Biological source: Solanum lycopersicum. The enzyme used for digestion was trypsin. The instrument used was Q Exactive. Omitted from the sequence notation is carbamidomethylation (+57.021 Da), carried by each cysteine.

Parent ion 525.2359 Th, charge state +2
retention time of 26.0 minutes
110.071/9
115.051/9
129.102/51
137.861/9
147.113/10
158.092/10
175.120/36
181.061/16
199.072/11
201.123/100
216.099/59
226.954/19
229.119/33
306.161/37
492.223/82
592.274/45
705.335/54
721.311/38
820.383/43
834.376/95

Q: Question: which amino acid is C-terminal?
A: Arginine (R).

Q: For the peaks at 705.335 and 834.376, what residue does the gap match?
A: The distance between the peaks is 129.041, which fits the residue mass of glutamate (E), 129.043.

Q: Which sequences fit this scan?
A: SQENVGEMR
Est. probability: 99%
Alternatives: -

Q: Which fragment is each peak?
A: 158.092 -> y1-NH3; 175.120 -> y1; 199.072 -> b2-NH3; 216.099 -> b2; 306.161 -> y2; 492.223 -> y4; 705.335 -> y6; 834.376 -> y7

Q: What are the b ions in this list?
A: b2.

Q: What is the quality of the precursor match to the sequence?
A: Calculated m/z: 525.2377; error: -3.3 ppm.